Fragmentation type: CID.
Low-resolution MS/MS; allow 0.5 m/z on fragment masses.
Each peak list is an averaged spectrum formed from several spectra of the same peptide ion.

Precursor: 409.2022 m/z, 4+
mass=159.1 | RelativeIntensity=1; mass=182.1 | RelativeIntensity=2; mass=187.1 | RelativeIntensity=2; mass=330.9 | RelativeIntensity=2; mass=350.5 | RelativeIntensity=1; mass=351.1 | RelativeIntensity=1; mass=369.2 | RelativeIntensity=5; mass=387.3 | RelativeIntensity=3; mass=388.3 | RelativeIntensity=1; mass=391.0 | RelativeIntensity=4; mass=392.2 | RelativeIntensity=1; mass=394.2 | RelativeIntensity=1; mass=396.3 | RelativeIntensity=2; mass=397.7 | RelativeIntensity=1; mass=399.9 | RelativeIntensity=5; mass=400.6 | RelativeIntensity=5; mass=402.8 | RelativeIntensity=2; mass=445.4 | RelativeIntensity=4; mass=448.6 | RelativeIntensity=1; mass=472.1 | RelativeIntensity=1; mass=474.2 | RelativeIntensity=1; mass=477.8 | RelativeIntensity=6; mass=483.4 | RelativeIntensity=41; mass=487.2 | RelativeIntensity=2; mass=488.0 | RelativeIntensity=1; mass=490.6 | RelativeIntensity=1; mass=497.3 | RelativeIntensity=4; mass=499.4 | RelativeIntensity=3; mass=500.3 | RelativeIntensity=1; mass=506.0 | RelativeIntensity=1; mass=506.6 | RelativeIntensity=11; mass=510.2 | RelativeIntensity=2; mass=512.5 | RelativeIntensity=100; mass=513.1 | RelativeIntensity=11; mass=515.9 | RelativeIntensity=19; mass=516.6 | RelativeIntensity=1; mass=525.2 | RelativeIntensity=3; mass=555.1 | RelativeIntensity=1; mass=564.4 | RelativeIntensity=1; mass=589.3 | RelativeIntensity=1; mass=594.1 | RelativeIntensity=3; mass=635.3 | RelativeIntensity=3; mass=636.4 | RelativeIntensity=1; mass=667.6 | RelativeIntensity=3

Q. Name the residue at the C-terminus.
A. R (arginine).

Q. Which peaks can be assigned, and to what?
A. 369.2 (y3 +GHR); 497.3 (y4 +Q); 330.9 (y5(2+) +Y); 387.3 (y6(2+) +I); 525.2 (y8(2+) +FE); 594.1 (y9(2+) +H); 667.6 (y10(2+) +F); 445.4 (y10(3+)); 483.4 (y11(3+) +N); 512.5 (y12(3+) +S); 506.6 (y12-18(3+) or y12-17(3+))

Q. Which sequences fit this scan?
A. VSNFHFEIYQGHR 0.99

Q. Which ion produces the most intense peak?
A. At m/z 512.5: y12(3+), corresponding to the last 12 residues (SNFHFEIYQGHR), charge 3+.

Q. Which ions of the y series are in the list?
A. y3, y4, y5, y6, y8, y9, y10, y11 and y12.